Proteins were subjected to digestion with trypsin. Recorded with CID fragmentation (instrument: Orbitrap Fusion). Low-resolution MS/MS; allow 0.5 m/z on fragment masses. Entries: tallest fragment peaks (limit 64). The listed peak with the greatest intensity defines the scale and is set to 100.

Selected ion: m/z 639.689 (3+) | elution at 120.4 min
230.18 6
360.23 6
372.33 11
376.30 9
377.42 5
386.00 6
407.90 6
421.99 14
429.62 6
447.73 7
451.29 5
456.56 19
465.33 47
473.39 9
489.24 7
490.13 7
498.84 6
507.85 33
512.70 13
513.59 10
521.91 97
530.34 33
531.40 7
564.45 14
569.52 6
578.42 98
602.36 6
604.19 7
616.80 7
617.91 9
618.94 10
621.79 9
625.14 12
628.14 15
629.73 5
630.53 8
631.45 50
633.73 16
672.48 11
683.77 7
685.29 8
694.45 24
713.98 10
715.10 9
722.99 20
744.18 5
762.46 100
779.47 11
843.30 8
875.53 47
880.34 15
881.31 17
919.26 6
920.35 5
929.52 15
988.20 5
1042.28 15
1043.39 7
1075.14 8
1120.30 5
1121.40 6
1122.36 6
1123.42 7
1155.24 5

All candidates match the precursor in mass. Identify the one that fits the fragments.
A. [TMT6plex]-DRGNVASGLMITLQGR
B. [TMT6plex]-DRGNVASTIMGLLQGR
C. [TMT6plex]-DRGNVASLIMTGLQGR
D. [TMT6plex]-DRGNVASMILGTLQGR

It is C, [TMT6plex]-DRGNVASLIMTGLQGR. Ion types: b and y; matched: 12 for A, 12 for B, 21 for C and 17 for D.

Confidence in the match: very strong
Identified fragments: 360.23 = y3 | 421.99 = b6++ | 465.33 = b7++ | 473.39 = y4 or a2 | 521.91 = b8++ | 530.34 = y5 | 531.40 = y5 isotope | 569.52 = b9-H2O++ | 578.42 = b9++ | 631.45 = y6 | 633.73 = precursor-H2O+++ | 672.48 = b4 | 694.45 = b11++ | 713.98 = b12-H2O++ | 722.99 = b12++ | 762.46 = y7 | 779.47 = b13++ | 875.53 = y8 | 929.52 = b7